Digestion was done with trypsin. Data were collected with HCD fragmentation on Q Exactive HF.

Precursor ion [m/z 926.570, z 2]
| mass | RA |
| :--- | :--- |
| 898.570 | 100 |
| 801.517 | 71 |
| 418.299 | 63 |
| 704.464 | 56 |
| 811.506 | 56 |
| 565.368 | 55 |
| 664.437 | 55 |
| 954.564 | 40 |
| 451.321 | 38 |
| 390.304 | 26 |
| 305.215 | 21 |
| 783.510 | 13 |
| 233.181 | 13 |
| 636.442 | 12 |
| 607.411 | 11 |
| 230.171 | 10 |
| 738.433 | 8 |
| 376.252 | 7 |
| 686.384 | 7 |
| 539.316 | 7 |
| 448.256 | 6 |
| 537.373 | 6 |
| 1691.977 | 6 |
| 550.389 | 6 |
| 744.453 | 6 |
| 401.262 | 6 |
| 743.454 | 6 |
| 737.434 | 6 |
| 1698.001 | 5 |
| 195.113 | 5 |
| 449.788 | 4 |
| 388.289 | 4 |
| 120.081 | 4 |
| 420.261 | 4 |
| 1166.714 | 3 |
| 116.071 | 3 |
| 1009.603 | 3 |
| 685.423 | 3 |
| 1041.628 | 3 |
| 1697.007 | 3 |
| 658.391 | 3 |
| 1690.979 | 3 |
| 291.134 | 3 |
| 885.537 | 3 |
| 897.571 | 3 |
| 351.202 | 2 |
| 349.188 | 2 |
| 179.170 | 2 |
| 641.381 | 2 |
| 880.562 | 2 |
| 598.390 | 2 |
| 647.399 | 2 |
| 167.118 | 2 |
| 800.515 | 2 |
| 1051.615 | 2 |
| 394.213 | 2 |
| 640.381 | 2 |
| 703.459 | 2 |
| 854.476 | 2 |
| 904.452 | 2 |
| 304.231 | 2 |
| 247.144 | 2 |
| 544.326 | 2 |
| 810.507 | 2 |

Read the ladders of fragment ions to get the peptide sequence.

Charge 2+ and m/z 926.570 put the neutral mass of the precursor at 1851.125 Da.

Reading from the C-terminal end, the y series starts at water plus a proton (19.018):
y1 451.321: +432.303 = K(+304.21)
y2 550.389: +99.068 = V
y3 607.411: +57.022 = G
y4 704.464: +97.053 = P
y5 801.517: +97.053 = P
y6 898.570: +97.053 = P
y7 1041.628: +143.058 = E(+14.02)
Gap between the last y ion and the whole peptide (MH+): 810.50 = residues left unassigned

Beginning at a proton (1.007), read the b ions from the N-terminus:
b1 418.299: +417.292 = L/I with the terminal +304.21
b2 565.368: +147.069 = F
b3 664.437: +99.069 = V
b4 811.506: +147.069 = F
b5 954.564: +143.058 = E(+14.02)
b6 1051.615: +97.051 = P

Answer: the peptide is (+304.21)-IFVFE(+14.02)PPPGVK(+304.21), with calculated mass 1851.116 Da. The ladders do not distinguish L from I.

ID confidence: 90%
Ion assignments: 898.570 is y6 | 801.517 is y5 | 418.299 is b1 | 704.464 is y4 | 811.506 is b4 | 565.368 is b2 | 664.437 is b3 | 954.564 is b5 | 451.321 is y1 | 390.304 is a1 | 305.215 is cleaved tag | 783.510 is a4 | 636.442 is a3 | 607.411 is y3 | 448.256 is internal PPPGV | 537.373 is a2 | 550.389 is y2 | 401.262 is y5++ | 195.113 is internal PP | 449.788 is y6++ | 120.081 is immonium F | 1041.628 is y7 | 291.134 is internal FE(+14.02) | 351.202 is internal PPGV | 349.188 is internal PPPG | 167.118 is internal PP-CO | 1051.615 is b6 | 394.213 is internal FVF | 247.144 is internal FV